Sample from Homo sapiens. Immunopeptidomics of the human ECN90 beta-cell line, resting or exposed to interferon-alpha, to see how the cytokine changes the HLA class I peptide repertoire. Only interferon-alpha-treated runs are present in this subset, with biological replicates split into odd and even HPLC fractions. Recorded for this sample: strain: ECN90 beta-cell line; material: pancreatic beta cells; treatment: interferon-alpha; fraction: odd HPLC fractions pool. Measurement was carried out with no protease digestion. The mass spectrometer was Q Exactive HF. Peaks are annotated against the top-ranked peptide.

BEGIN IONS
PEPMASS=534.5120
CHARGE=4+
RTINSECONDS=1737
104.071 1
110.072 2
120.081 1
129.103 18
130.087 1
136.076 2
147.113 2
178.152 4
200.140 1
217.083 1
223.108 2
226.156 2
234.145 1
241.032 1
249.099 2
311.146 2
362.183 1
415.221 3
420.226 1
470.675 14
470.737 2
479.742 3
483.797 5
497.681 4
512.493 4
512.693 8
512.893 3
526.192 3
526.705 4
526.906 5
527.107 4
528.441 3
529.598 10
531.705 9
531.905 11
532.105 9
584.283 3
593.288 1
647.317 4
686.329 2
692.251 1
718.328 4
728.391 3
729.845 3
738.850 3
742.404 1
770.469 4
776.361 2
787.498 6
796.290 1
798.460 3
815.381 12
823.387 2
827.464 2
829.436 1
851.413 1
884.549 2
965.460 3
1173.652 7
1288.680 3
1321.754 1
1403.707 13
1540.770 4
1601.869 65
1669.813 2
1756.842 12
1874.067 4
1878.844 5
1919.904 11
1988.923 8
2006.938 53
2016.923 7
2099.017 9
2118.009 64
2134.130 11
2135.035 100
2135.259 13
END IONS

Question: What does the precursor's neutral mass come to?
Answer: With 1.00728 as the proton mass, (m/z − 1.00728) × 4 = 2134.019 Da.

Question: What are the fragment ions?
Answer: 147.11 is y1, 1173.65 is y9, 1288.68 is y10, 1403.71 is y11, 1540.77 is y12, 1669.81 is y13, 1756.84 is y14, 1919.90 is y15, 2006.94 is y16, 1988.92 is b16, 129.10 is y1-H2O, 130.09 is y1-NH3, 2135.04 is precursor, 110.07 is immonium H, 120.08 is immonium F, 136.08 is immonium Y

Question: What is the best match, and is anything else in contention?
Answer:
#1 KSYSEHDDERVNFPQRK: 99%

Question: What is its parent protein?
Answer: Nuclear RNA export factor 1 (NXF1, Q9UBU9), residues 6 to 22.

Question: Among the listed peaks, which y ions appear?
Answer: y1, y9, y10, y11, y12, y13, y14, y15 and y16.

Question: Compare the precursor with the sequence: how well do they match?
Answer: The m/z calculates to 534.5121, so the error is -0.1 ppm.